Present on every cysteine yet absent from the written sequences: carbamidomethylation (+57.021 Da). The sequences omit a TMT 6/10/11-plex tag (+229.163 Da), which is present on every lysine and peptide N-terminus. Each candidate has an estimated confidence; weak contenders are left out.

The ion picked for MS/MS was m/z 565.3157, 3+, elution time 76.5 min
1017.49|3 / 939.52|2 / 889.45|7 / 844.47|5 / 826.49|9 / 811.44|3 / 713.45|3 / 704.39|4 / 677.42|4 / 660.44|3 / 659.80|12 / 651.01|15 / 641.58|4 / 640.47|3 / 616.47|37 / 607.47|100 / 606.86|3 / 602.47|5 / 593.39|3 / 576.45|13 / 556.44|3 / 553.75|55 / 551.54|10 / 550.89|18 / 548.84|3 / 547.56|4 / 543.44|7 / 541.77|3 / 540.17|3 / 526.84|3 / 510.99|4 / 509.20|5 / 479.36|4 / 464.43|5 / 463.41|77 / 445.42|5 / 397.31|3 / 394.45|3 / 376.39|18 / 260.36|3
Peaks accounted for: y1 +K 376.39, y2 +S 463.41, y3 +I 576.45, y4 +T 677.42, b1 +S(ph) 397.31, b4 +PPL 704.39, b7 +GGA 889.45, b8 +Q 1017.49, b8(2+) 509.20, b10(2+) +TI 616.47, b11(2+) +S 659.80, b9-H3PO4(2+) 510.99, b9-H2O(2+) 550.89, b10-H2O(2+) 607.47, b11-H2O(2+) 651.01, y2 13C 464.43
Putative IDs:
#1 S(ph)PPLGGAQTISK - 0.90
PTMs: phosphorylation on S1 | Formula: C66[13C]8H127N16[15N]2O24P | Calculated mass: 1692.9217 Da | Precursor mass error: +2.1 ppm | Matched intensity: 68% | Bond coverage: 7 of 11 | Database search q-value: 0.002 | Source protein: Friend leukemia integration 1 transcription factor (FLI1, Q01543) | Organism: Homo sapiens | Stretches of unproven order: P2-L4, G5-A7

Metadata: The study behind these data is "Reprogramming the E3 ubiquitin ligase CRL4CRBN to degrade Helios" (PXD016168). Source organism: Homo sapiens. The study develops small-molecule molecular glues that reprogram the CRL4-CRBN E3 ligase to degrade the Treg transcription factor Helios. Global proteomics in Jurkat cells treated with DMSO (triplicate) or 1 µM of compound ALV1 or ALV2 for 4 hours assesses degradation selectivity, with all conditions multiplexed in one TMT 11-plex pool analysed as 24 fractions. Experimental condition: run type: fraction series; strain: Jurkat; material: cells; health: T-cell acute lymphoblastic leukemia cell line; time: 4 hours; tmt channels: vehicle (DMSO) x3, ALV1 1 µM, ALV2 1 µM; fraction: 2. Cleavage enzyme: trypsin. MS instrument: Orbitrap Fusion Lumos | fragmentation: CID. Fragment m/z values are accurate only to about 0.5.